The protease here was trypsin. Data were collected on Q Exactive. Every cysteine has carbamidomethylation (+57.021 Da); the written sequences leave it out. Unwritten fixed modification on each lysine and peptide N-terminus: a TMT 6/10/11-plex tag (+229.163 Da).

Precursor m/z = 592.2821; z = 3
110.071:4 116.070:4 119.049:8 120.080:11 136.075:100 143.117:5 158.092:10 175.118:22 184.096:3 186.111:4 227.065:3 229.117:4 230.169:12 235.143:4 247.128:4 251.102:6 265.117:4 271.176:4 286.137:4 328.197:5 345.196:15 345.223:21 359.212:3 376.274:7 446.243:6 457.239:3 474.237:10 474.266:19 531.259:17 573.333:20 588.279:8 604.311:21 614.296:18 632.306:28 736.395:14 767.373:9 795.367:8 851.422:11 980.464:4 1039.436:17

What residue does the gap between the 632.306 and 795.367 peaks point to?
It works out to 163.061, which fits tyrosine (Y) (residue mass 163.063).

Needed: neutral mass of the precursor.
(m/z − 1.00728) × 3 = 1773.824 Da.

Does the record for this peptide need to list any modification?
Yes. Mods: deamidation on Q2.

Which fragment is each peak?
175.118: y1, 345.223: y3, 474.266: y4, 573.333: y5, 736.395: y6, 851.422: y7, 980.464: y8, 345.196: b1, 474.237: b2, 531.259: b3, 632.306: b4, 795.367: b5, 1039.436: b7, 158.092: y1-NH3, 271.176: y2-NH3, 328.197: y3-NH3, 457.239: y4-NH3, 614.296: b4-H2O, 446.243: a2, 604.311: a4, 767.373: a5, 229.117: int. VE, 265.117: int. TY, 286.137: int. VEG, 136.075: imm Y, 230.169: tag ion

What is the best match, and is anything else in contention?
#1 DQ[Deamidated]GTYEDYVEGLR: 99%

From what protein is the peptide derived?
Myosin light polypeptide 6 (MYL6, P60660), residues 82 to 94.

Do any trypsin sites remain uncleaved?
No missed cleavages.

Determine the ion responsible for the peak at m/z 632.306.
The signal at m/z 632.306 corresponds to b4, namely the first 4 residues (DQGT), charge 1+.

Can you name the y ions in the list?
y1, y3, y4, y5, y6, y7 and y8.